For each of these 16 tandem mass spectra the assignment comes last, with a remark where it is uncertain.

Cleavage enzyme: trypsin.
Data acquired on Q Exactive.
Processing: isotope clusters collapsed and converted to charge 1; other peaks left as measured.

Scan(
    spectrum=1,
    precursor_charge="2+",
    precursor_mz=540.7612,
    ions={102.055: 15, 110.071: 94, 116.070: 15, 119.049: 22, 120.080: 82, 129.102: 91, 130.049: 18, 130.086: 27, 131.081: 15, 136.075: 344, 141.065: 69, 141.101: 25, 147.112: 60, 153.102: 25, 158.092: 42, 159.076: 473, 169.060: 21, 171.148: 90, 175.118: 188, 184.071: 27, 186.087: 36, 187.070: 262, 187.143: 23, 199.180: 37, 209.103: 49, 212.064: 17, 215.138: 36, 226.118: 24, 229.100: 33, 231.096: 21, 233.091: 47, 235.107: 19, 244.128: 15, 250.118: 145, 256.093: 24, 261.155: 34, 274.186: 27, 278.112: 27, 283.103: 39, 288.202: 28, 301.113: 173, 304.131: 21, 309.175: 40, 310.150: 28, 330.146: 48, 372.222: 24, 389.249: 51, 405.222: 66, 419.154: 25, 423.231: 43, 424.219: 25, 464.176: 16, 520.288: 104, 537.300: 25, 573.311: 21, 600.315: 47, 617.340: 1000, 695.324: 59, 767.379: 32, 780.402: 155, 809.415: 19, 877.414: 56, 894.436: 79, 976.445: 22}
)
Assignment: DANYPMTLR (almost certain)
Matched intensity: 70%
Bonds covered: 7 of 8
Ion assignments: 175.12 y1, 288.20 y2, 389.25 y3, 520.29 y4, 617.34 y5, 309.18 y5 2+, 780.40 y6, 187.07 b2, 301.11 b3, 464.18 b4, 158.09 y1-NH3, 372.22 y3-NH3, 600.32 y5-NH3, 877.41 y7-NH3, 169.06 b2-H2O, 283.10 b3-H2O, 159.08 a2, 186.09 internal AN, 187.14 internal TL-CO, 215.14 internal TL, 229.10 internal PM, 250.12 internal NY-CO, 278.11 internal NY, 330.15 internal PMT, 136.08 imm. Y

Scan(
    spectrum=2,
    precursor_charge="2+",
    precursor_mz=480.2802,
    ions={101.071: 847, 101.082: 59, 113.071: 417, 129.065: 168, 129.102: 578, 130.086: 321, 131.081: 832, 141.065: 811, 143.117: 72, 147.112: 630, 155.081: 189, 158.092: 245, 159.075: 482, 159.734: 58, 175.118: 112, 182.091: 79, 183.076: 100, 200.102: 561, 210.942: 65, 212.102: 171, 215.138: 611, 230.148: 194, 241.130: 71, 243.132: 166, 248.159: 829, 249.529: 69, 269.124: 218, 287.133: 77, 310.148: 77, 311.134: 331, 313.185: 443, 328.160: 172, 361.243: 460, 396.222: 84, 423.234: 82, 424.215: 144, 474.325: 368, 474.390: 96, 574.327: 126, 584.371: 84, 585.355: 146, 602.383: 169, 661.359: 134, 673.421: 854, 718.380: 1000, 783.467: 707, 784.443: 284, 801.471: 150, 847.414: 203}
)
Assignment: GTQAQIITK (almost certain)
Matched intensity: 72%
Bonds covered: 7 of 8
Ion assignments: 147.11 y1, 248.16 y2, 361.24 y3, 474.33 y4, 602.38 y5, 673.42 y6, 801.47 y7, 159.08 b2, 287.13 b3, 129.10 y1-H2O, 130.09 y1-NH3, 230.15 y2-H2O, 584.37 y5-H2O, 585.36 y5-NH3, 783.47 y7-H2O, 784.44 y7-NH3, 141.07 b2-H2O, 269.12 b3-H2O, 131.08 a2, 200.10 internal QA, 215.14 internal IT, 313.19 internal AQI, 328.16 internal QAQ, 101.07 imm. Q

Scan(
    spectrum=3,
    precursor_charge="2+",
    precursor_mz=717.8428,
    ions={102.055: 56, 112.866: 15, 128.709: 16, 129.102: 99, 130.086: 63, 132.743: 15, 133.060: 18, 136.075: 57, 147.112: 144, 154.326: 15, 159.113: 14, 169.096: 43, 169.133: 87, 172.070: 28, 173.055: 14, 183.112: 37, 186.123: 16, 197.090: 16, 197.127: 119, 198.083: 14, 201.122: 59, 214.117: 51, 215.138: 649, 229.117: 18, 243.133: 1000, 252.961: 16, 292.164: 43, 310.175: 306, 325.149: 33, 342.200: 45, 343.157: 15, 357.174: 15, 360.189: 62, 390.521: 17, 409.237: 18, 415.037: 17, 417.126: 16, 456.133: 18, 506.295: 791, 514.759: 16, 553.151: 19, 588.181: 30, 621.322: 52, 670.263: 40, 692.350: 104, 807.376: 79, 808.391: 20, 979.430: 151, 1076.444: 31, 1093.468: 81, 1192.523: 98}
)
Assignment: none found

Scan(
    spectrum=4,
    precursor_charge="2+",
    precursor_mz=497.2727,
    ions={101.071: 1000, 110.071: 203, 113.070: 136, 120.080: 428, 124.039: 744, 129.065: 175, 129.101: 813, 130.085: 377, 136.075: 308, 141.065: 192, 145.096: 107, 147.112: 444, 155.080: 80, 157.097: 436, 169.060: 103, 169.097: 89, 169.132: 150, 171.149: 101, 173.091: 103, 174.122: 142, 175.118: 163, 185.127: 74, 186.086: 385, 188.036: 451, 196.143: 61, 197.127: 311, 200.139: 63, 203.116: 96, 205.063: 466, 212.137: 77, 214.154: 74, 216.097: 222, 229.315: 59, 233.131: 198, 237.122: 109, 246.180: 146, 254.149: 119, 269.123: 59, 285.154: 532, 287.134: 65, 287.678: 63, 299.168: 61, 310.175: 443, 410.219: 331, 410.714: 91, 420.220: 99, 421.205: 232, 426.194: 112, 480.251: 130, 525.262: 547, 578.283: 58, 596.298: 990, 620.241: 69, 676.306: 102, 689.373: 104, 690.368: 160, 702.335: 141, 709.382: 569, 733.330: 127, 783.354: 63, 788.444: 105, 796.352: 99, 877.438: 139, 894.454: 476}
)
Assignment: VGQIASQYK (almost certain)
Matched intensity: 58%
Bonds covered: 7 of 8
Ion assignments: 147.11 y1, 310.18 y2, 525.26 y4, 596.30 y5, 709.38 y6, 894.45 y8, 157.10 b2, 285.15 b3, 130.09 y1-NH3, 420.22 y3-H2O, 421.21 y3-NH3, 578.28 y5-H2O, 410.22 y7-H2O 2+, 410.71 y7-NH3 2+, 877.44 y8-NH3, 129.10 a2, 185.13 internal IA, 186.09 internal GQ, 216.10 internal SQ, 269.12 internal ASQ-H2O, 287.13 internal ASQ, 299.17 internal GQI, 101.07 imm. Q, 136.08 imm. Y

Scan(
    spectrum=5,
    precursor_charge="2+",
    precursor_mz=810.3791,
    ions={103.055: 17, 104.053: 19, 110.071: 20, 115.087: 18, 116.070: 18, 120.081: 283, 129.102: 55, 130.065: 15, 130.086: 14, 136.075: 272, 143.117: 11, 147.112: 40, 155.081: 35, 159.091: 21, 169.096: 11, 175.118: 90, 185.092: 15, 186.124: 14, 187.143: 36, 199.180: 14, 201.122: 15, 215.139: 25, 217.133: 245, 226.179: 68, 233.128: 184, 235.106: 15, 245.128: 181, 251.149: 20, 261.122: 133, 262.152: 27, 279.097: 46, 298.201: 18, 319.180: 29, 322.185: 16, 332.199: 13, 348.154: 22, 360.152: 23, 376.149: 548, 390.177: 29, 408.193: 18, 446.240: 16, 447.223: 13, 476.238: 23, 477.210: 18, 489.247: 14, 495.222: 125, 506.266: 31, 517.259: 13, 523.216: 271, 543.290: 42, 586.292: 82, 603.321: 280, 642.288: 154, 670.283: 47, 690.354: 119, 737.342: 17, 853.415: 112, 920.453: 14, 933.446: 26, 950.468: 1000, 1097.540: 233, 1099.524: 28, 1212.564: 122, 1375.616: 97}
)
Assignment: no peptide assigned

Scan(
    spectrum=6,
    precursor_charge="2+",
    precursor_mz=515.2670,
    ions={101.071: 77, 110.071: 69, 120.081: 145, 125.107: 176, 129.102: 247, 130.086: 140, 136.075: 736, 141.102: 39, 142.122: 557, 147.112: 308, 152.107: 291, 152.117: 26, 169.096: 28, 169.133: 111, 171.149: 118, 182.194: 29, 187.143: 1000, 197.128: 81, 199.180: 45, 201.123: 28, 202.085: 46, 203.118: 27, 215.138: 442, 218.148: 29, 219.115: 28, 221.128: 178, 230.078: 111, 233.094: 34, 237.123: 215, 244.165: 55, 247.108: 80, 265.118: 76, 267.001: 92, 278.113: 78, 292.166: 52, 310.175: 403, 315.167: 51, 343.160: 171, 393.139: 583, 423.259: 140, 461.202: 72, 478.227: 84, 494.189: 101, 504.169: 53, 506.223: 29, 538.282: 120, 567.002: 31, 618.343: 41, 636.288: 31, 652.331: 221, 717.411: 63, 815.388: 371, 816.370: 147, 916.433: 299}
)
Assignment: LTYNDLYK (almost certain)
Matched intensity: 68%
Bonds covered: 7 of 7
Ion assignments: 147.11 y1, 310.18 y2, 423.26 y3, 538.28 y4, 652.33 y5, 815.39 y6, 916.43 y7, 215.14 b2, 129.10 y1-H2O, 130.09 y1-NH3, 292.17 y2-H2O, 197.13 b2-H2O, 187.14 a2, 230.08 internal ND, 237.12 internal TY-CO, 247.11 internal TY-H2O, 265.12 internal TY, 278.11 internal YN, 343.16 internal NDL, 393.14 internal YND, 494.19 internal TYND, 506.22 internal YNDL, 136.08 imm. Y

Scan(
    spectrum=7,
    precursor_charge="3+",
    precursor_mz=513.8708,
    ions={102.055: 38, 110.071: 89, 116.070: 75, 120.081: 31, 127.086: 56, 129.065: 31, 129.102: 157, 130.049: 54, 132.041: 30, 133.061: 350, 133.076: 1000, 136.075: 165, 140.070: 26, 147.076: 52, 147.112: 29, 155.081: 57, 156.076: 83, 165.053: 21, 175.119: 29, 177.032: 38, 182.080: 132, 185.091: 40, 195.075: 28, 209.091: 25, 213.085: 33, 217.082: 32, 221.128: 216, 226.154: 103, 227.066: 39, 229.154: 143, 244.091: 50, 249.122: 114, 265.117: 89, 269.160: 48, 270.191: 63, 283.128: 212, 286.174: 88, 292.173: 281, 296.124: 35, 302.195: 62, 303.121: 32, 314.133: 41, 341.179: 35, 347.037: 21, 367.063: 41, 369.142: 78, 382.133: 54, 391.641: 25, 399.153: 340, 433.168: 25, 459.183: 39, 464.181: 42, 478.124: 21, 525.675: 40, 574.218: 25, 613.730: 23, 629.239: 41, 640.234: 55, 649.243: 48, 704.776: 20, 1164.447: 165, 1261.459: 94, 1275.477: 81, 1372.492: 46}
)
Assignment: unidentified

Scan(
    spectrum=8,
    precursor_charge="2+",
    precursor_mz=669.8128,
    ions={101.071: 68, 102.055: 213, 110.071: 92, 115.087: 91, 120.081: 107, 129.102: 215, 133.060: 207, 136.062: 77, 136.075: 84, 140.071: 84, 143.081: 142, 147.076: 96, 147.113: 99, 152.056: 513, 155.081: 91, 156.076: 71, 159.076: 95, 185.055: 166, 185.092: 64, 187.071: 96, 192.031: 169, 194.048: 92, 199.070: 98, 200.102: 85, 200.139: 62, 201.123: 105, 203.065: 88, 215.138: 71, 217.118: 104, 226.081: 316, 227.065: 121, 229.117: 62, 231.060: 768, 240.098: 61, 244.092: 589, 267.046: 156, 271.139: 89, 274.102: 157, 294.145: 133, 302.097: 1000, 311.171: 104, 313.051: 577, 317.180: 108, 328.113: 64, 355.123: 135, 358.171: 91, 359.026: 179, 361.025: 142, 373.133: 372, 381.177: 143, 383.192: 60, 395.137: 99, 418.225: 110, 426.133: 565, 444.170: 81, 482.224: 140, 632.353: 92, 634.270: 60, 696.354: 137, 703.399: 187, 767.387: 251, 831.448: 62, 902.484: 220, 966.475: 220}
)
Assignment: ENEAFQESEKK (about even)
Ion assignments: 147.11 y1, 966.48 y8, 244.09 b2, 373.13 b3, 444.17 b4, 129.10 y1-H2O, 226.08 b2-H2O, 227.07 b2-NH3, 355.12 b3-H2O, 102.06 a1, 101.07 imm. Q, 120.08 imm. F

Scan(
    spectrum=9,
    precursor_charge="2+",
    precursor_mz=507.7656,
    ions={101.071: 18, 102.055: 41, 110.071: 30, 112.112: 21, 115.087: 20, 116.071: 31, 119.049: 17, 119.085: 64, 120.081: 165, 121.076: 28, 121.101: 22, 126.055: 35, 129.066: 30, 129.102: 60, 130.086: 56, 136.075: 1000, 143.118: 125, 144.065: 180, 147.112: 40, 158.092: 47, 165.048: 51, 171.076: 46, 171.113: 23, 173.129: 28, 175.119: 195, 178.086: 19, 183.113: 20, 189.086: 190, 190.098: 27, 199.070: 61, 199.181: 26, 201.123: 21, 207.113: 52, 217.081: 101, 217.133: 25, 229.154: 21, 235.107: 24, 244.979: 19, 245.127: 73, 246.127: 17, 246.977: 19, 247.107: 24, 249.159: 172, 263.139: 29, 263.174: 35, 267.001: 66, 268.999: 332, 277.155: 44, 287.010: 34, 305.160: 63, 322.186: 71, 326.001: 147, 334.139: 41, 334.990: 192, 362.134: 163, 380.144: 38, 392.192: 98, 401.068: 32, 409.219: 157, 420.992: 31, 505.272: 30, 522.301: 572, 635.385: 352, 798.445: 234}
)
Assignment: TDYLFLSR (about even)
Ion assignments: 175.12 y1, 522.30 y4, 635.39 y5, 798.45 y6, 217.08 b2, 380.14 b3, 158.09 y1-NH3, 245.13 y2-NH3, 505.27 y4-NH3, 199.07 b2-H2O, 362.13 b3-H2O, 189.09 a2, 173.13 internal LS-CO, 183.11 internal LS-H2O, 201.12 internal LS, 249.16 internal YL-CO, 277.16 internal YL, 120.08 imm. F, 136.08 imm. Y

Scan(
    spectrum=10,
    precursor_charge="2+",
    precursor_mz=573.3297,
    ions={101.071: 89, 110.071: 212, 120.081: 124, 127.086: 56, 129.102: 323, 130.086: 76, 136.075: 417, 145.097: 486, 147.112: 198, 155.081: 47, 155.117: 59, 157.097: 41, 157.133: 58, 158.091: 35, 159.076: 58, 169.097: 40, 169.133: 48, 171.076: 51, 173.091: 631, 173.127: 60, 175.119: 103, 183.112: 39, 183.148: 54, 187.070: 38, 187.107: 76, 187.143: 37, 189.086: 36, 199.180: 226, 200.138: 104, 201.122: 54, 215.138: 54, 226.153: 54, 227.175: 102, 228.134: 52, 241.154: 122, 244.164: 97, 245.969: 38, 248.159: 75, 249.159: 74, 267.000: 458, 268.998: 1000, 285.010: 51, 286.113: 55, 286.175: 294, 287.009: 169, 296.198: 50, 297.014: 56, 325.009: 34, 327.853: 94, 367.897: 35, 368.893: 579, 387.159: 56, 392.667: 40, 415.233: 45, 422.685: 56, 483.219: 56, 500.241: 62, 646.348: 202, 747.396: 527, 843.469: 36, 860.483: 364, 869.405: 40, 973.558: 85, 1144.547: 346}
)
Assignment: TAILTGNNITK (highly likely)
Matched intensity: 37%
Bonds covered: 6 of 10
Ion assignments: 147.11 y1, 248.16 y2, 646.35 y6, 747.40 y7, 860.48 y8, 973.56 y9, 173.09 b2, 286.18 b3, 129.10 y1-H2O, 130.09 y1-NH3, 155.08 b2-H2O, 145.10 a2, 286.11 internal GNN, 387.16 internal TGNN

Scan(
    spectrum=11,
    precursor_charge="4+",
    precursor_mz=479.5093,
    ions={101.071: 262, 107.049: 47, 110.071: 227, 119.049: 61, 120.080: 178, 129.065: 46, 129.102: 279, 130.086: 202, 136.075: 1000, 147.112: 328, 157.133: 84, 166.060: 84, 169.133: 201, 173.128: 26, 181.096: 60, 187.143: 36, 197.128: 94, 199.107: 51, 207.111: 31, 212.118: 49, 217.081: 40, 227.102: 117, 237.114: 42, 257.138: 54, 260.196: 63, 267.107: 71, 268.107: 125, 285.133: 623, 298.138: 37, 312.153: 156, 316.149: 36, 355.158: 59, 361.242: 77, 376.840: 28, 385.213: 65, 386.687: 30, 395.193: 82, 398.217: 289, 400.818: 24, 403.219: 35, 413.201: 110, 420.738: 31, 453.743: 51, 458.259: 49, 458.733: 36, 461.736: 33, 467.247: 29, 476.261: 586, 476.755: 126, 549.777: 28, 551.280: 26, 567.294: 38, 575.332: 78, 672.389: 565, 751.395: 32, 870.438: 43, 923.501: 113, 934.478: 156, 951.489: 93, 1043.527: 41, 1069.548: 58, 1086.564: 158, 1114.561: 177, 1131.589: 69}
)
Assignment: unidentified

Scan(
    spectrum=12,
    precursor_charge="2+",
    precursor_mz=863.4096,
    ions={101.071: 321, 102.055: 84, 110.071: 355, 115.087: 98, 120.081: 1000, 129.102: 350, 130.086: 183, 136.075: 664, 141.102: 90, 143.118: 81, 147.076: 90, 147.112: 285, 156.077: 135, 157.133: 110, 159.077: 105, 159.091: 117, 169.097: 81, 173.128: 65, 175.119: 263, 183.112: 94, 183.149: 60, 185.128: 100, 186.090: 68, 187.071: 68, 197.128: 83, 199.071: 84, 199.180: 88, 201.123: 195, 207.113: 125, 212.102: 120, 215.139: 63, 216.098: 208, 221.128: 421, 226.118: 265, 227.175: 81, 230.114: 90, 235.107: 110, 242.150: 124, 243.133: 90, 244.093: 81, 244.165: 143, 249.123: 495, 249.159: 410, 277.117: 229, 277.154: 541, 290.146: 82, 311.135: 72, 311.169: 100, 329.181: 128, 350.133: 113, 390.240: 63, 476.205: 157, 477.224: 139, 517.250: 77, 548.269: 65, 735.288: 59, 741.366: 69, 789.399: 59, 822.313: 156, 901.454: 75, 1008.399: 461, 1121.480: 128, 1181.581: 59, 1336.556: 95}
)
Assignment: no confident match

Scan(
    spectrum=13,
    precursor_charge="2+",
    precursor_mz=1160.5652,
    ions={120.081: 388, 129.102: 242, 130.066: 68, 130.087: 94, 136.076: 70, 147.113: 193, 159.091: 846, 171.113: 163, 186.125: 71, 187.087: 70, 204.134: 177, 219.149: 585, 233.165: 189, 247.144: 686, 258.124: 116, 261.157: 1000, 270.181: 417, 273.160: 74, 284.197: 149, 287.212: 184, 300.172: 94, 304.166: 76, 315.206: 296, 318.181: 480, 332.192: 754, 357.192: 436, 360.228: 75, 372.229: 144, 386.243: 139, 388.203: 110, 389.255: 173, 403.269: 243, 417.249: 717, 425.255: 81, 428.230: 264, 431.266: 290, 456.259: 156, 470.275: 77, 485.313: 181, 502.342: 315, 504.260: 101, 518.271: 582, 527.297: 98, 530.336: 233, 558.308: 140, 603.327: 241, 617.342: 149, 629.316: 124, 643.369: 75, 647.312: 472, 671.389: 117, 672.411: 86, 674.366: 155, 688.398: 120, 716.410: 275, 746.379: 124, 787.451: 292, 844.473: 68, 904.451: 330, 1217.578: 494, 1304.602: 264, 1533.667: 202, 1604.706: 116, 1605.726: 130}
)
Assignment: M[Oxidation]AEKVVDDESVEQVAVAVEEK (about even); WEFVLEVSEPSSQVRDNNGK (less likely)
More than one peptide fits the precursor and some of the fragments.
Ion assignments (best match): 147.11 y1, 504.26 y4, 844.47 y8, 674.37 b6, 129.10 y1-H2O, 130.09 y1-NH3

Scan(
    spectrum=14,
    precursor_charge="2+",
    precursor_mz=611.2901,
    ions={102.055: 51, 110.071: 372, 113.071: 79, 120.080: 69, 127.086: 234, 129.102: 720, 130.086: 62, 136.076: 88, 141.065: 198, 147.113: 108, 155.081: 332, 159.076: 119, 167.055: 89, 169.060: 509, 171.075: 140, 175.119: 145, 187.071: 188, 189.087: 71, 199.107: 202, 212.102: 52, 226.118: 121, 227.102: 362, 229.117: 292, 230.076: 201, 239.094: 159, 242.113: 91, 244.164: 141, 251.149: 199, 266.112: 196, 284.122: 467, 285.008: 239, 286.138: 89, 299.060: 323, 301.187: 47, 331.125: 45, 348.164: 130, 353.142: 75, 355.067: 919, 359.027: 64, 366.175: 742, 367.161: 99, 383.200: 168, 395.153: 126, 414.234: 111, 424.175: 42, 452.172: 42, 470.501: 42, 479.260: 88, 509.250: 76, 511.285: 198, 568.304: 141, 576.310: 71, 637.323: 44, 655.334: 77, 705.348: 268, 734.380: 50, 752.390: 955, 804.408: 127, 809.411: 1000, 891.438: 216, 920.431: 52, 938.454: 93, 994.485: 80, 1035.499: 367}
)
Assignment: DNTSVENSSIR (more likely than not)
Ion assignments: 175.12 y1, 576.31 y5, 705.35 y6, 804.41 y7, 891.44 y8, 230.08 b2, 331.13 b3, 102.06 imm. E

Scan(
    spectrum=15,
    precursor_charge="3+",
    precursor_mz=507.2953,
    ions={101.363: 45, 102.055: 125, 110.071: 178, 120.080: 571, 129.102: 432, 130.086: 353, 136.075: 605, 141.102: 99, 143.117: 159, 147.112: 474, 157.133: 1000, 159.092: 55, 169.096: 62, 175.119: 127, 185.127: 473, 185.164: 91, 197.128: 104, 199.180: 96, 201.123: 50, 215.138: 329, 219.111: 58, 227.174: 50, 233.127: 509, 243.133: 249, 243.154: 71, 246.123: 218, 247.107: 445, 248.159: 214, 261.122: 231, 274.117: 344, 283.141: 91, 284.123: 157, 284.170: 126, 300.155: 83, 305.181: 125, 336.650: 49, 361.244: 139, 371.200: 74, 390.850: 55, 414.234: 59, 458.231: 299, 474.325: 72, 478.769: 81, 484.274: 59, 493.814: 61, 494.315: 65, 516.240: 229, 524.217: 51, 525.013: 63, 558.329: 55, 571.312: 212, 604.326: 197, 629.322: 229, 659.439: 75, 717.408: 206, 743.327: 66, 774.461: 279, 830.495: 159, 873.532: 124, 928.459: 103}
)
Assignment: unassigned

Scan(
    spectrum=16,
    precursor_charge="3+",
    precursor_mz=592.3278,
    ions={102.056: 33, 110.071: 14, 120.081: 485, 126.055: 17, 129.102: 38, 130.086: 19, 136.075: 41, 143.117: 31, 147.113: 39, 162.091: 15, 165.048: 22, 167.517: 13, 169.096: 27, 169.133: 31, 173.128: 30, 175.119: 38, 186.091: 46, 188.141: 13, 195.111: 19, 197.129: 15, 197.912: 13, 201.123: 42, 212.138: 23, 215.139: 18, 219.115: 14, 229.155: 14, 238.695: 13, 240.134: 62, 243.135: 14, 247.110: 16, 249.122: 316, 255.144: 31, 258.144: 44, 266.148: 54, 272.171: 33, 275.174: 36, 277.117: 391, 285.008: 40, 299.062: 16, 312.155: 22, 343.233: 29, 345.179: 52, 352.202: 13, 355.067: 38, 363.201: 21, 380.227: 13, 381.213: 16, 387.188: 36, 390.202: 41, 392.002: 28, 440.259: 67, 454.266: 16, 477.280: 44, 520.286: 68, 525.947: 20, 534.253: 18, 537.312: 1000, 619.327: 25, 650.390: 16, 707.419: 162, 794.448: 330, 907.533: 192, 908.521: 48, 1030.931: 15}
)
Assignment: not identified